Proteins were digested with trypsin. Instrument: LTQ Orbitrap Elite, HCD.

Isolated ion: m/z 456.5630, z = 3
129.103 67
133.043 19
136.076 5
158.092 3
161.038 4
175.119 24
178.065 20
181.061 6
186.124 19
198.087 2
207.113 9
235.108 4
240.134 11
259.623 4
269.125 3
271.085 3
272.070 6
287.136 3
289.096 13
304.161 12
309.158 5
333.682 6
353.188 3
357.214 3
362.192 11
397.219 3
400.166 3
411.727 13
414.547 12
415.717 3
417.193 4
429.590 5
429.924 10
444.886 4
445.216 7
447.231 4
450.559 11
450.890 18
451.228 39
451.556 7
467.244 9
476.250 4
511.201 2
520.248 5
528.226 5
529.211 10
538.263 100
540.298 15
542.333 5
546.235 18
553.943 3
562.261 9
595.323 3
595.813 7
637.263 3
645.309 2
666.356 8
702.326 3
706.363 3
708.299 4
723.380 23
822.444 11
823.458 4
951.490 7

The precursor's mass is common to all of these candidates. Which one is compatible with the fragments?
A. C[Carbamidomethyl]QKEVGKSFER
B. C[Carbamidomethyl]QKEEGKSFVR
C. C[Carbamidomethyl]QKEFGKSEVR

A, peptide C[Carbamidomethyl]QKEVGKSFER.

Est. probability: 99%
Peaks accounted for: 133.043 is a1, 158.092 is y1-NH3, 175.119 is y1, 186.124 is int. GK, 207.113 is int. SF-CO, 235.108 is int. SF, 271.085 is b2-H2O, 272.070 is b2-NH3, 287.136 is y2-NH3, 289.096 is b2, 304.161 is y2, 333.682 is y5^2+, 353.188 is y6-H2O^2+, 357.214 is int. KEV, 362.192 is y6^2+, 400.166 is b3-NH3, 411.727 is y7^2+, 415.717 is b7^2+, 417.193 is b3, 450.559 is prec-H2O^3+, 450.890 is prec-NH3^3+, 451.228 is y3, 467.244 is y8-H2O^2+, 476.250 is y8^2+, 520.248 is y4-H2O, 528.226 is b4-H2O, 529.211 is b4-NH3, 538.263 is y4, 540.298 is y9^2+, 546.235 is b4, 595.323 is y10-H2O^2+, 595.813 is y10-NH3^2+, 645.309 is b5, 666.356 is y5, 702.326 is b6, 706.363 is y6-NH3, 723.380 is y6, 822.444 is y7, 951.490 is y8